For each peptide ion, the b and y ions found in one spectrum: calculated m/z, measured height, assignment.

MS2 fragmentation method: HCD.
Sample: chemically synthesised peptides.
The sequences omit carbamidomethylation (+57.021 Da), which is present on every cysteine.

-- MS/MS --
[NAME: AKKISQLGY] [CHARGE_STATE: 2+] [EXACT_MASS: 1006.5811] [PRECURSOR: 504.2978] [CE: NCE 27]
m/z;Intensity;assignment
182.081;64;y1
200.139;30;b2
239.103;100;y2
328.234;16;b3
328.708;3;b6²⁺
352.187;30;y3
385.250;27;b7²⁺
413.761;27;b8²⁺
441.318;40;b4
468.779;18;y8²⁺
480.245;7;y4
528.350;10;b5
567.277;16;y5
656.409;35;b6
680.361;8;y6
769.493;68;b7
808.456;74;y7
826.515;35;b8
936.551;3;y8

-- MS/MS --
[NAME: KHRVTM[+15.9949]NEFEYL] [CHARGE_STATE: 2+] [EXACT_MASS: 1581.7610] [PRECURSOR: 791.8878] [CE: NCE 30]
m/z;Intensity;assignment
132.102;7;y1
266.161;3;b2
295.165;34;y2
422.262;4;b3
424.208;1;y3
442.232;4;b7²⁺
506.753;26;b8²⁺
521.331;4;b4
571.276;7;y4
580.287;32;b9²⁺
622.378;2;b5
644.809;100;b10²⁺
726.340;44;b11²⁺
727.840;4;y11²⁺
769.414;4;b6
883.457;3;b7
1012.499;8;b8
1159.568;7;b9
1161.513;2;y9
1288.610;13;b10
1317.614;1;y10

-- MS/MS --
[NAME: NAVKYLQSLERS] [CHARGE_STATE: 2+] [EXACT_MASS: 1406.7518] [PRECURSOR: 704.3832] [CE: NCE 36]
m/z;Intensity;assignment
106.050;1;y1
186.087;51;b2
262.151;10;y2
285.156;32;b3
391.194;3;y3
413.251;1;b4
498.261;1;y8²⁺
504.278;5;y4
562.309;15;y9²⁺
576.314;8;b5
591.310;19;y5
611.843;3;y10²⁺
647.362;2;y11²⁺
651.862;1;b11²⁺
689.398;2;b6
719.368;32;y6
817.457;1;b7
832.452;55;y7
995.516;100;y8
1123.611;63;y9
1222.679;12;y10

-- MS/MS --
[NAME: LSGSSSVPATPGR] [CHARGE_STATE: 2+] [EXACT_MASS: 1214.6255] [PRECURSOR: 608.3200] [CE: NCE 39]
m/z;Intensity;assignment
175.119;39;y1
201.123;15;b2
258.145;4;b3
299.669;5;y6²⁺
329.193;24;y3
430.241;5;y4
598.331;100;y6
697.399;9;y7
784.431;14;y8
871.463;11;y9
958.495;4;y10
1015.517;11;y11
1102.549;8;y12

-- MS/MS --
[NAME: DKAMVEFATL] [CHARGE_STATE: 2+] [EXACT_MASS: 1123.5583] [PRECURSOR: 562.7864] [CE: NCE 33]
m/z;Intensity;assignment
132.102;63;y1
233.150;100;y2
244.129;15;b2
304.187;3;y3
315.166;16;b3
337.663;2;b6²⁺
411.197;1;b7²⁺
446.207;13;b4
451.255;2;y4
497.239;4;b9²⁺
545.275;20;b5
674.318;34;b6
821.386;26;b7
892.423;18;b8
993.471;7;b9

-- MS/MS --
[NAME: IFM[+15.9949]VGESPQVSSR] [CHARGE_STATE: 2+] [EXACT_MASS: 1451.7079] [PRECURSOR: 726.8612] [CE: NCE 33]
m/z;Intensity;assignment
175.119;4;y1
261.160;18;b2
262.151;3;y2
337.185;2;y6²⁺
349.183;15;y3
408.195;35;b3
448.251;4;y4
507.264;1;b4
523.267;1;y10²⁺
564.285;1;b5
576.310;2;y5
596.785;3;y11²⁺
670.319;2;y12²⁺
673.363;35;y6
693.328;1;b6
760.395;39;y7
780.360;1;b7
889.437;18;y8
946.459;100;y9
1045.527;63;y10
1192.563;10;y11
1339.631;1;y12

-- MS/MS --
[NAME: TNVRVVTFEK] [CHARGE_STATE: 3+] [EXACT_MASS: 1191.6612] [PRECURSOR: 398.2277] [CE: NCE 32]
m/z;Intensity;assignment
147.113;100;y1
216.098;22;b2
236.137;8;b4²⁺
262.639;3;y4²⁺
276.155;41;y2
285.672;5;b5²⁺
335.206;3;b6²⁺
385.730;2;b7²⁺
423.224;39;y3
439.758;12;y7²⁺
471.267;26;b4
489.293;43;y8²⁺
523.785;4;b9²⁺
524.271;51;y4
546.314;42;y9²⁺
570.336;26;b5
623.340;11;y5
669.404;24;b6
722.408;6;y6
770.452;3;b7
878.509;2;y7
917.520;15;b8

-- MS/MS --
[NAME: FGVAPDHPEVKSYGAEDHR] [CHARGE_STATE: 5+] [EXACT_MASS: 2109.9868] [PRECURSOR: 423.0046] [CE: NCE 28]
m/z;Intensity;assignment
156.593;3;y2²⁺
175.119;17;y1
205.097;26;b2
214.106;6;y3²⁺
278.627;1;y4²⁺
304.166;8;b3
312.178;100;y2
314.146;6;y5²⁺
342.657;10;y6²⁺
375.203;3;b4
387.860;2;y10³⁺
424.188;11;y7²⁺
427.205;10;y3
463.225;17;y12³⁺
467.704;9;y8²⁺
508.911;20;y13³⁺
531.752;8;y9²⁺
547.253;13;y14³⁺
556.247;15;y4
579.604;46;y15³⁺
581.286;7;y10²⁺
603.283;42;y16³⁺
627.284;11;y5
645.807;4;y11²⁺
646.299;3;b18³⁺
684.306;48;y6
694.334;48;y12²⁺
762.863;6;y13²⁺
820.377;6;y14²⁺
847.369;13;y7
868.903;1;y15²⁺
934.401;21;y8
1062.496;3;y9
1161.565;1;y10

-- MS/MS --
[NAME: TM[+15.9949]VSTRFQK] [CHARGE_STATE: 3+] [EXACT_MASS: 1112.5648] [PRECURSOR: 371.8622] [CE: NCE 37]
m/z;Intensity;assignment
138.089;4;y2²⁺
147.113;32;y1
249.090;16;b2
275.171;5;y2
289.674;2;y4²⁺
340.198;4;y5²⁺
383.714;18;y6²⁺
422.240;13;y3
578.341;9;y4
679.389;23;y5
766.421;100;y6
865.489;7;y7

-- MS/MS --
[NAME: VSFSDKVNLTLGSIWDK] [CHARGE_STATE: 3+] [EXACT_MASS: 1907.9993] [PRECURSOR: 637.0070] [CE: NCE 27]
m/z;Intensity;assignment
147.113;5;y1
187.108;37;b2
262.140;5;y2
334.176;1;b3
409.724;7;y7²⁺
439.224;4;b8²⁺
448.219;14;y3
460.248;3;y8²⁺
495.766;5;b9²⁺
546.290;12;b10²⁺
561.303;4;y4
602.832;1;b11²⁺
631.343;17;b12²⁺
648.335;11;y5
664.330;5;b6
687.393;6;y12²⁺
705.357;86;y6
744.906;8;y13²⁺
763.398;4;b7
788.422;38;y14²⁺
818.441;55;y7
861.957;100;y15²⁺
877.441;16;b8
905.473;86;y16²⁺
919.488;29;y8
990.525;12;b9
1032.572;5;y9
1091.573;7;b10
1146.615;8;y10
1245.684;3;y11